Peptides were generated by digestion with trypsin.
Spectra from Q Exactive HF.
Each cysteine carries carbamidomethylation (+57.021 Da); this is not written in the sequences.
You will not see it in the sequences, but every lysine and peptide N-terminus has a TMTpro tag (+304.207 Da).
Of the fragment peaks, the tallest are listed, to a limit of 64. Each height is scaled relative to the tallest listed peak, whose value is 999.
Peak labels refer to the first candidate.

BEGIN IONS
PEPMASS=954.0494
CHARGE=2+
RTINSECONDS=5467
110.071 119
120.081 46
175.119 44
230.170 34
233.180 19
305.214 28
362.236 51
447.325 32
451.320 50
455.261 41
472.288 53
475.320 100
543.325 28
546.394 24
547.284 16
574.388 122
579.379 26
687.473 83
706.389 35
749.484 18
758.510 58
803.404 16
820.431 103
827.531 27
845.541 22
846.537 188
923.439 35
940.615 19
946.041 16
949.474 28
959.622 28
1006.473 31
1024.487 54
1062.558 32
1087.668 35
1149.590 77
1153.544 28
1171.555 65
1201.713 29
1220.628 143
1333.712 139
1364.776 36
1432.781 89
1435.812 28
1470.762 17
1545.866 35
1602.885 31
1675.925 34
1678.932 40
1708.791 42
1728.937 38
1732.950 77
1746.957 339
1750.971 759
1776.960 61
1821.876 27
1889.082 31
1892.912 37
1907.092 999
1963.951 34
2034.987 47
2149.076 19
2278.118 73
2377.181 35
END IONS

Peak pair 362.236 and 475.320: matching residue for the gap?
With a residue mass of 113.084, leucine or isoleucine (L/I) matches the gap of 113.084.

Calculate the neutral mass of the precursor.
It is 1906.084 Da, since (m/z − 1.00728) × 2 gives that value.

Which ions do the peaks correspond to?
175.119 y1+; 472.288 y4+; 543.325 y5+; 706.389 y6+; 820.431 y7+; 949.474 y8+; 1062.558 y9+; 1149.590 y10+; 1220.628 y11+; 1333.712 y12+; 1432.781 y13+; 1545.866 y14+; 362.236 b1+; 475.320 b2+; 574.388 b3+; 687.473 b4+; 758.510 b5+; 845.541 b6+; 1087.668 b8+; 1201.713 b9+; 1364.776 b10+; 1435.812 b11+; 455.261 y4-NH3+; 803.404 y7-NH3+; 827.531 b6-H2O+; 940.615 b7-H2O+; 447.325 a2+; 546.394 a3+; 1907.092 prec+; 305.214 whole tag

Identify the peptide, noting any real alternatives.
GLVIASLENYAPLSR (0.99)

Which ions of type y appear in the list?
y1, y4, y5, y6, y7, y8, y9, y10, y11, y12, y13 and y14.

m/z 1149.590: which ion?
m/z 1149.590 corresponds to y10+, i.e. the last 10 residues (SLENYAPLSR), charge 1+.